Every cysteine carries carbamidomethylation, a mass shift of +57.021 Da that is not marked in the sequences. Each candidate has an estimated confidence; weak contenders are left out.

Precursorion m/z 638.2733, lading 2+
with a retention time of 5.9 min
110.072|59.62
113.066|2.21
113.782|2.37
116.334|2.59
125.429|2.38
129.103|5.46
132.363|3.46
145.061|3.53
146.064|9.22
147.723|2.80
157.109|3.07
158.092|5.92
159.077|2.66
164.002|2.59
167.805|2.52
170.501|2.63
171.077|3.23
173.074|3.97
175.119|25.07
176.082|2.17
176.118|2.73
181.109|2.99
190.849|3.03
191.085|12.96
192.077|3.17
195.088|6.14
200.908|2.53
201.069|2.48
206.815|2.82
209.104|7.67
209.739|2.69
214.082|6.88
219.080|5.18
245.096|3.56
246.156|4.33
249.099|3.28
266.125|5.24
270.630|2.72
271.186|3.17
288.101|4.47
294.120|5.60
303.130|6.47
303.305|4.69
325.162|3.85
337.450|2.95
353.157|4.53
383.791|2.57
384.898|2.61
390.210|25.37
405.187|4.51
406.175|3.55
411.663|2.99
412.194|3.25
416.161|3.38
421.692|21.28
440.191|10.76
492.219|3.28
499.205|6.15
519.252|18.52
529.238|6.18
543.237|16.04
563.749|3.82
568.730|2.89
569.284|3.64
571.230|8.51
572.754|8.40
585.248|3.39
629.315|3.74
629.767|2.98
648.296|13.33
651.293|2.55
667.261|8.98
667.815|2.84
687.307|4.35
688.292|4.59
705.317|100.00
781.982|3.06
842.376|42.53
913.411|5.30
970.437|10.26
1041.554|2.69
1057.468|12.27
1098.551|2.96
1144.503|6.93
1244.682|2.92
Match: MSSGAHGEEGSAR, 0.99
Formula: C48H78N18O21S
Monoisotopic mass: 1274.5310 Da
Error: +0.8 ppm
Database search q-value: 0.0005
Peptide ends: one end was not made by the enzyme
Residues whose order the peaks leave open: G10-S11
Peak labels: 110.072 H immonium; 145.061 SG internal; 157.109 y1-H2O+; 158.092 y1-NH3+; 159.077 SA internal; 175.119 y1+; 181.109 AH-CO internal; 191.085 a2+; 195.088 HG internal; 201.069 b2-H2O+; 209.104 AH internal; 219.080 b2+; 246.156 y2+; 266.125 GAH internal; 288.101 b3-H2O+; 303.130 SSGA internal; 353.157 SGAH internal; 390.210 y4+; 416.161 b5-H2O+; 421.692 y8++; 519.252 y5+; 529.238 y11++; 543.237 a6+; 563.749 y12-H2O++; 571.230 b6+; 572.754 y12++; 629.767 parent-NH3++; 648.296 y6+; 687.307 y7-H2O+; 688.292 y7-NH3+; 705.317 y7+; 842.376 y8+; 913.411 y9+; 970.437 y10+; 1057.468 y11+; 1144.503 y12+

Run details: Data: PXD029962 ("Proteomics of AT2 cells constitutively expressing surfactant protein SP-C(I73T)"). The sample comes from Mus musculus. Experimental condition: strain: C57BL/6J; material: isolated lung alveolar type 2 cells; genotype: wild type (WT/CreERT). The digestion used trypsin. The fragmentation method was HCD, and the measurements were made on Q Exactive HF.